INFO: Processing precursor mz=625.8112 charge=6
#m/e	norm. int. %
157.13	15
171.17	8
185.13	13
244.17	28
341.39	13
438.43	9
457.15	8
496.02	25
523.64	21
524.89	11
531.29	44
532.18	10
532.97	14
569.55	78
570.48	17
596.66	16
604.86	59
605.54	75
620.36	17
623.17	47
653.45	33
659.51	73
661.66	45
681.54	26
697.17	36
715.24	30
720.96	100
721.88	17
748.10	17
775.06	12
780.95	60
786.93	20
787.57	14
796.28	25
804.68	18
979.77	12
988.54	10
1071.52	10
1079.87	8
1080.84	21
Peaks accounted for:
ion	m/z
y2 +PK	244.17
y6	681.54
y6 2+	341.39
y9 2+ +GDH	496.02
y10 2+ +F	569.55
y11 2+ +A	604.86
y12 2+ +L	661.66
y13 2+ +A	697.17
y15 2+ +PT	796.28
b2 +SP	185.13
b10 2+	532.97
b21 2+	1080.84
b21 3+	720.96
b21-H2O 2+	1071.52
a2 or b3 2+	157.13
y19 3+ or b19 3+	659.51
y19 2+ or b19 2+	988.54
precursor-H2O 6+	623.17
Best candidate: SPQN(+0.98)SHSHSTPSSSVRPNSPSPTALAFGDHPIVQPK, probability 0.35; or SPQNSHSHSTPSSSVRPN(+0.98)SPSPTALAFGDHPIVQPK, probability 0.35; or SPQ(+0.98)NSHSHSTPSSSVRPNSPSPTALAFGDHPIVQPK, probability 0.05
Measured neutral mass: 3748.824 Da

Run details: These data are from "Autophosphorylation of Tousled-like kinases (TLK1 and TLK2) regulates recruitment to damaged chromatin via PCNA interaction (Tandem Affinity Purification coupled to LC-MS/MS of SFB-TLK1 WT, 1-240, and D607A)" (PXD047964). Organism: Homo sapiens. Sample conditions: strain: HEK293T; material: cells; treatment: tandem affinity purification with SFB-TLK1 bait; extract: streptavidin and S-protein affinity purified complexes. For digestion, trypsin was used. These spectra were measured on Orbitrap Fusion Lumos. MS2 resolution: low (0.5 m/z tolerance).